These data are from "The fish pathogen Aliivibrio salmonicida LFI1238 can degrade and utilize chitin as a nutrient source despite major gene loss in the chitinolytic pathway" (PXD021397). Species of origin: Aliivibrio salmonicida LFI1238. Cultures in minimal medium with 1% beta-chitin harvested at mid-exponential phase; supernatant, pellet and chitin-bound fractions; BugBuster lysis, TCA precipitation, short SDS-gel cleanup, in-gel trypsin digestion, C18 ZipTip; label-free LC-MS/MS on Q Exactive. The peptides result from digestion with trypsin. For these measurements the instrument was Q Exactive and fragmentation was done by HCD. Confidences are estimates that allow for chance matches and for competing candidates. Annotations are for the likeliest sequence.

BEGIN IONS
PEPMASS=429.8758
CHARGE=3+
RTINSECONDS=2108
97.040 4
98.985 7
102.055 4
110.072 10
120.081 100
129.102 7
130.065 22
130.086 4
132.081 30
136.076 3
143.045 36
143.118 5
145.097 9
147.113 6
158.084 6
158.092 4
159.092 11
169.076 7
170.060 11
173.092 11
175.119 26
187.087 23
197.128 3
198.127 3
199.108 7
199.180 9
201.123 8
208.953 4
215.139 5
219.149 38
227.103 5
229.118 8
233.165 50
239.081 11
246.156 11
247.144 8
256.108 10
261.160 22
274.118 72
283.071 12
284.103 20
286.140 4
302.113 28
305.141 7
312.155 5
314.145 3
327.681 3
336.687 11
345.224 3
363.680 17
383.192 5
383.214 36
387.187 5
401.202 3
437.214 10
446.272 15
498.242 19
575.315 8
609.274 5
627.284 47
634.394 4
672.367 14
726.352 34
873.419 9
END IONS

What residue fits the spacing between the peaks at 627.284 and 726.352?
The peaks are 99.068 apart, matching valine (V) with residue mass 99.068.

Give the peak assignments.
y1+ +R at 175.119 | y2+ +A at 246.156 | y3+ +H at 383.214 | y4+ +D at 498.242 | y5+ +E at 627.284 | y5++ at 314.145 | y6+ +V at 726.352 | y6++ at 363.680 | y7+ +F at 873.419 | y7++ at 437.214 | b2+ +DW at 302.113 | y1-NH3+ at 158.092 | y5-H2O+ at 609.274 | y5-H2O++ at 305.141 | b2-H2O+ at 284.103 | a2+ at 274.118 | internal VE-CO at 201.123 | internal FV-CO at 219.149 | internal VE at 229.118 | internal LF-CO at 233.165 | internal FV at 247.144 | internal LF at 261.160 | E immonium at 102.055 | H immonium at 110.072 | F immonium at 120.081 | W immonium at 159.092

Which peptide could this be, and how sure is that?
{"DWLFVEDHAR": 0.99}
Looks chimeric with: TAVDLLPETVAR (3+, m/z 428.91): b2+ at 173.092 | y3+ at 345.224 | b4+ at 387.187 | y4+ at 446.272 | y5+ at 575.315 | y6+ at 672.367